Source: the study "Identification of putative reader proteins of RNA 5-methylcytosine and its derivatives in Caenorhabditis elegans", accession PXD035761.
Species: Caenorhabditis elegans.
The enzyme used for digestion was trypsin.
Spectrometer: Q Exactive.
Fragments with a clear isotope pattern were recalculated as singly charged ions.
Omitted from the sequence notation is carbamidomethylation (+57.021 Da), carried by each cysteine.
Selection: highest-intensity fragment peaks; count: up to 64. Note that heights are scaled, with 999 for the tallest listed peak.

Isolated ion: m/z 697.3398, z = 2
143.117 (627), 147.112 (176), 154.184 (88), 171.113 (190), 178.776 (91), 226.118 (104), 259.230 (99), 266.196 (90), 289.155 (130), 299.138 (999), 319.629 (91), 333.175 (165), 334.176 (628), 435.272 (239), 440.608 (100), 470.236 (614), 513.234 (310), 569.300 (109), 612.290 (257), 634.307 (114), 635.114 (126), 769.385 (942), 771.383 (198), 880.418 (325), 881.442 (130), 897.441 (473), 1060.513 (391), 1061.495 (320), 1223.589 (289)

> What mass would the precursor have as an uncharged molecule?
1392.665 Da, the result of (m/z minus 1.00728) times 2.

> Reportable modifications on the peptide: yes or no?
None.

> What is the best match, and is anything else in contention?
GIYYQAEVHGEK
How sure: 99%

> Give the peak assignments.
147.11 -> y1, 333.18 -> y3, 470.24 -> y4, 569.30 -> y5, 769.39 -> y7, 897.44 -> y8, 1060.51 -> y9, 1223.59 -> y10, 612.29 -> y10(2+), 171.11 -> b2, 334.18 -> b3, 1061.50 -> b9, 880.42 -> y8-NH3, 143.12 -> a2

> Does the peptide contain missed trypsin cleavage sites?
No.